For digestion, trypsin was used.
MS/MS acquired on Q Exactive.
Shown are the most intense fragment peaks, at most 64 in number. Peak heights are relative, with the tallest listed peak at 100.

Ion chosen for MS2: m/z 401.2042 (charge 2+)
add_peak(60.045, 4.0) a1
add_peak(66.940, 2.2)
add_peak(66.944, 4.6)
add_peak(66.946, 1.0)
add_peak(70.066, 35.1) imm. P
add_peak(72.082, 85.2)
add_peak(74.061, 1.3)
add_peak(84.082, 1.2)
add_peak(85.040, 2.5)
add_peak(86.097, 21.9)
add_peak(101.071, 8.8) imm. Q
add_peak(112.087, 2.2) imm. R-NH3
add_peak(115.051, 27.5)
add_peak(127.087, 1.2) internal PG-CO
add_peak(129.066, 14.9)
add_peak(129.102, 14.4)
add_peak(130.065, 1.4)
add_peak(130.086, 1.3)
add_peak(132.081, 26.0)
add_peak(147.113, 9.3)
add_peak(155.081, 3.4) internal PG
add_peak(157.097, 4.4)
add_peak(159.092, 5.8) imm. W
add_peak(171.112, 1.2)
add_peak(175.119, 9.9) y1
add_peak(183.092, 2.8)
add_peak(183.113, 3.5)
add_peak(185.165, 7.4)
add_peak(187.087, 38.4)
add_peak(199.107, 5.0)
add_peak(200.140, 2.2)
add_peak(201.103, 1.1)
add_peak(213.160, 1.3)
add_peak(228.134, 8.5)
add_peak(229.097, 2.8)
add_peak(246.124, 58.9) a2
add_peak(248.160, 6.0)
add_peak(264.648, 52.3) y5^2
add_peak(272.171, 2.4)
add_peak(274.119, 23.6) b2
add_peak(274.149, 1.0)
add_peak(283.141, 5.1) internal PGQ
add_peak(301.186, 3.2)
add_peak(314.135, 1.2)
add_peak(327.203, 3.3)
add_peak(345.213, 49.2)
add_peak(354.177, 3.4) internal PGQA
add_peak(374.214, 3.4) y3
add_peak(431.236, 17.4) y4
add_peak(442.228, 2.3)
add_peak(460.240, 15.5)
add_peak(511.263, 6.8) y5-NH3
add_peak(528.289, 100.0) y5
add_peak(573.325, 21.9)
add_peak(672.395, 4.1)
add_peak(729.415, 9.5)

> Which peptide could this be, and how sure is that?
SWPGQAR
ID confidence: fairly confident
Likely also present: AGVIDPTK, 2+, precursor 400.73. Ions: b2 129.066, y1 147.113, b3 228.134, y2 248.160, y3 345.213, y4 460.240, y5 573.325, y6 672.395, y7 729.415